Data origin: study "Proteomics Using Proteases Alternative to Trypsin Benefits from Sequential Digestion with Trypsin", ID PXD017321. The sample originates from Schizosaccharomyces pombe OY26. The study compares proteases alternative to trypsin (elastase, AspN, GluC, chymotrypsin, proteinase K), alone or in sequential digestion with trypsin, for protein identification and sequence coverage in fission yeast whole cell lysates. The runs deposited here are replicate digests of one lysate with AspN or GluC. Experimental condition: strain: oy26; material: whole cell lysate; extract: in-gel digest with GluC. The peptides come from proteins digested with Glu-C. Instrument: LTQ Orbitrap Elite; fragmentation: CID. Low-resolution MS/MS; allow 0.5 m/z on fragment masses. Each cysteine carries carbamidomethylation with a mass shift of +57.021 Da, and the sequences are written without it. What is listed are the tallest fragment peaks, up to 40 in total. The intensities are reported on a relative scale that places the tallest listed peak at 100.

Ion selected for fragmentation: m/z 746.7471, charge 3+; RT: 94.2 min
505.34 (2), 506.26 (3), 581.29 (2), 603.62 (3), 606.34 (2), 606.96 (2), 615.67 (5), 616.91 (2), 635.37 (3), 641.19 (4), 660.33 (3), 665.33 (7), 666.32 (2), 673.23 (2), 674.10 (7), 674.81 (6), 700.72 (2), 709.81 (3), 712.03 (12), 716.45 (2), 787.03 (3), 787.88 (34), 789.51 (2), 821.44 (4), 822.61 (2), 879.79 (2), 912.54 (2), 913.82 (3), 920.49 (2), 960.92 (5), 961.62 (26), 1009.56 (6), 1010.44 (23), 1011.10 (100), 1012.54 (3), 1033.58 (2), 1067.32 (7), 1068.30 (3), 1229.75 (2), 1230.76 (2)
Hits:
- ASKFANAVGYPVLVRPSYVLS (confidence 99%)
Modified residues: none; Theoretical neutral mass: 2237.2208 Da; Matched intensity: 38%; Bonds covered: 9 of 20; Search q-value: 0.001; Neutral mass: 2237.219 Da; Cleavage: one end was not made by the enzyme; Order taken from the database: A1-V8, G9-Y10, P11-V12, P16-S17, Y18-V19
Ion assignments:
ion	m/z
b12++	603.62
y11++	615.67
y6	665.33
y6 13C	666.32
b20+++	712.03
b15++	787.88
b8	789.51
y7	821.44
y7 13C	822.61
b17++	879.79
y8	920.49
b10	1009.56
b19++	1010.44
y9	1033.58
b20++	1067.32
y11	1229.75
y11 13C	1230.76